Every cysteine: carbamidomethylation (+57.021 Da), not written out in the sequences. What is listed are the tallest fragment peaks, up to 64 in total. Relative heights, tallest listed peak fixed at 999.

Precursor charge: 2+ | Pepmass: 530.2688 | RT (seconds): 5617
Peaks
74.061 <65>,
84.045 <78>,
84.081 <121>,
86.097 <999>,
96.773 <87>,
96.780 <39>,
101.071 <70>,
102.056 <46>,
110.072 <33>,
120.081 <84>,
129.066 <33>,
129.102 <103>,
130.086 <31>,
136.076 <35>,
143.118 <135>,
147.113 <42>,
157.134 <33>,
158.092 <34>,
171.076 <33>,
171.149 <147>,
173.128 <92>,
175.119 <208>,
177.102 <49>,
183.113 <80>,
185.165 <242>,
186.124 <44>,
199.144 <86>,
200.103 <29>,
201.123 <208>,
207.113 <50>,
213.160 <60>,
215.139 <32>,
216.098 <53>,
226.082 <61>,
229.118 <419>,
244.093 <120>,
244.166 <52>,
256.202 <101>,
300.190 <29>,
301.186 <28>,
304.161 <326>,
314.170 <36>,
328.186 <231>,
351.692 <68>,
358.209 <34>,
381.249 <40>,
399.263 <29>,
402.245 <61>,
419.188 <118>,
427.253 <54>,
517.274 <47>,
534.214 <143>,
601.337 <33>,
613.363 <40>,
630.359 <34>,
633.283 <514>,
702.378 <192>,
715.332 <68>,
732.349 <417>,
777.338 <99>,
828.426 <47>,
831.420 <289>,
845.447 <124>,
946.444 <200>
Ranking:
1. IDVVVDDER - 99%
Modified residues: none; Formula: C44H74N12O18; Error: -1.3 ppm; Backbone bonds with an ion: 8 of 8; Observed mass: 1058.523 Da; Residues the ladder does not order: none
Interpreted peaks:
175.12: y1
304.16: y2
419.19: y3
534.21: y4
633.28: y5
732.35: y6
831.42: y7
946.44: y8
229.12: b2
328.19: b3
427.25: b4
158.09: y1-NH3
201.12: a2
300.19: a3
399.26: a4
171.15: internal VV-CO
199.14: internal VV
314.17: internal DVV
84.05: imm E-H2O
86.10: imm L/I
102.06: imm E

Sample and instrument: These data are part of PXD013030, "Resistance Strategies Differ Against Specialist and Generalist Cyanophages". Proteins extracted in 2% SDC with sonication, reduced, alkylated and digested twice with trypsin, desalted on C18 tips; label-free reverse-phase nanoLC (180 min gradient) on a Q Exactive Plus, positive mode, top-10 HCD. Experimental condition: organism: Synechococcus; treatment: cyanophage infection. Digest: trypsin. The technique used to fragment the peptides was HCD.